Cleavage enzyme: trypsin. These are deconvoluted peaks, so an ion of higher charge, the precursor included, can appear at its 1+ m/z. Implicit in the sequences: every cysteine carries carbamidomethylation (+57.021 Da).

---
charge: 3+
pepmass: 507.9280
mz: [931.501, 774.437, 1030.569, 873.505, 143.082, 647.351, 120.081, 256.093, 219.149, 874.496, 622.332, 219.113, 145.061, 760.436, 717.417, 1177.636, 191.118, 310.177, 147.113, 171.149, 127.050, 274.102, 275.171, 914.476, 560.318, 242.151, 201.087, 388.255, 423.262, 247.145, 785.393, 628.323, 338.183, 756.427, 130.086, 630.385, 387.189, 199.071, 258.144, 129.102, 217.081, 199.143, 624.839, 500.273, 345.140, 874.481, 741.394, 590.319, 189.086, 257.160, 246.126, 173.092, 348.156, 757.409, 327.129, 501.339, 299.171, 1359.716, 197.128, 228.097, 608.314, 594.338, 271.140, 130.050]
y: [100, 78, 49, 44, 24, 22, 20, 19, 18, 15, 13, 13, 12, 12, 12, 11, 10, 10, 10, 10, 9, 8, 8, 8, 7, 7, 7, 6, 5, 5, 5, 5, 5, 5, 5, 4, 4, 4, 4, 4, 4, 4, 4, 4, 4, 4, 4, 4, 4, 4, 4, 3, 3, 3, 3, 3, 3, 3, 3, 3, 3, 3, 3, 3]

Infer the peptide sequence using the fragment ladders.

Charge 3+ and m/z 507.9280 put the neutral mass of the precursor at 1520.762 Da.

y-ion series, C-terminus onward, starting at 19.018 (water plus a proton):
y1 147.113: +128.095 = K
y2 310.177: +163.064 = Y
y3 423.262: +113.085 = L/I
y4 560.318: +137.056 = H
y5 647.351: +87.033 = S
y6 760.436: +113.085 = L/I
y7 874.481: +114.045 = N
y8 931.501: +57.020 = G
y9 1030.569: +99.068 = V
y10 1177.636: +147.067 = F
Last y -> MH+ (whole peptide): 344.13 = a stretch of undetermined residues

b ladder (N-terminus first), start = proton (1.007):
b2 145.061: +144.054 = perhaps G + S (order unknown)
b3 274.102: +129.041 = E
b4 345.140: +71.038 = A

Reading, N- to C-terminus: (144.054 Da)EAFVGNLSHLYK (unresolved stretches are given as masses). Mass does not tell L from I, so L stands for either.

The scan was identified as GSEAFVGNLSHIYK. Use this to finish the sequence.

GS accounts for the 144.054 gap (calc. 144.053).
Peptide mass: 1520.762 Da (calculated).

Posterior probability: 0.99
Fragment matches: y(8) (931.501), y(9) (1030.569), y(5) (647.351), F immonium (120.081), b(3)-18 (256.093), internal FV-28 (219.149), internal AF (219.113), b(2) (145.061), y(6) (760.436), y(10) (1177.636), internal AF-28 (191.118), y(2) (310.177), y(1) (147.113), b(2)-18 (127.050), b(3) (274.102), y(8)-17 (914.476), y(4) (560.318), internal EA (201.087), y(3) (423.262), internal FV (247.145), internal LSH (338.183), y(1)-17 (130.086), internal SE-18 (199.071), y(1)-18 (129.102), internal SE (217.081), y(11)^2+ (624.839), b(4) (345.140), y(7) (874.481), internal SE-28 (189.086), internal EA-28 (173.092), internal EAF (348.156), b(4)-18 (327.129), y(12)-18 (1359.716), internal VGN (271.140)